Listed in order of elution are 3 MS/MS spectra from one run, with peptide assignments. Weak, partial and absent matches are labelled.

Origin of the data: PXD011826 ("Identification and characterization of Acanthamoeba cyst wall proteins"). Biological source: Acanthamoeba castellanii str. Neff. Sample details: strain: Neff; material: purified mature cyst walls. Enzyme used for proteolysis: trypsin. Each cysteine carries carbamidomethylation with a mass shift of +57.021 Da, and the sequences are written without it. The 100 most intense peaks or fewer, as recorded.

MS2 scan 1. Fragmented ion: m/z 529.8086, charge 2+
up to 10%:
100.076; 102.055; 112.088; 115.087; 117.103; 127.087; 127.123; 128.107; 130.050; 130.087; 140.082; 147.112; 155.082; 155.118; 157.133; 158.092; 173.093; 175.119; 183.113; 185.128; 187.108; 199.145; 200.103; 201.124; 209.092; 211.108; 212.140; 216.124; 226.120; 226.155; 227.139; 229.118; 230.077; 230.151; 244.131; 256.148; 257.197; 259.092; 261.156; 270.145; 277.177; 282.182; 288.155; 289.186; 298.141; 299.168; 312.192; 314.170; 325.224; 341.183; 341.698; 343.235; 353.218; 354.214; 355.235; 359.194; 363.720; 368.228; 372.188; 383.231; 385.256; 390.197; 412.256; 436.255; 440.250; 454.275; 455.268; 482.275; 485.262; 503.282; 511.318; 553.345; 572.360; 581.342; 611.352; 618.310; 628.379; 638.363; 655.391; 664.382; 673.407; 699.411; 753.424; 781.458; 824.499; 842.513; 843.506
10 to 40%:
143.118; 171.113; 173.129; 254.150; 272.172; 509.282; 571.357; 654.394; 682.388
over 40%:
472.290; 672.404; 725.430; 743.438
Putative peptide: no confident match

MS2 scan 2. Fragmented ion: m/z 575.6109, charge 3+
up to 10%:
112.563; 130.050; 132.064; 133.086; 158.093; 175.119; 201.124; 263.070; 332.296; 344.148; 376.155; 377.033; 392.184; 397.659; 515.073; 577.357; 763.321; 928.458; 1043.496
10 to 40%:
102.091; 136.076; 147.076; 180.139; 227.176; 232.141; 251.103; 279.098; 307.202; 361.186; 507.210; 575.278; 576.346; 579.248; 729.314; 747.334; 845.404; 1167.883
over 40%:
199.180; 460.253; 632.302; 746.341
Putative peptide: LIYDLDM[Oxidation]VNGDVEGR - very strong, 99%
Annotated peaks:
ion	m/z
y1	175.119
y2	232.141
y3	361.186
y4	460.253
y6	632.302
y7	746.341
y8	845.404
b2	227.176
y1-NH3	158.093
y7-NH3	729.314
a2	199.180
YD-CO internal	251.103
DM[Oxidation] internal	263.070
YD internal	279.098
DLD internal	344.148
LDM[Oxidation] internal	376.155
IYD internal	392.184
YDLD internal	507.210
imm(Y)	136.076

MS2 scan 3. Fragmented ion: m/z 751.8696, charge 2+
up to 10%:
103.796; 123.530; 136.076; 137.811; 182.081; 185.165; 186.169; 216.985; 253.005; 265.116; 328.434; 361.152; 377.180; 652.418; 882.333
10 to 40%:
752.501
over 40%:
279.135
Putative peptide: unassigned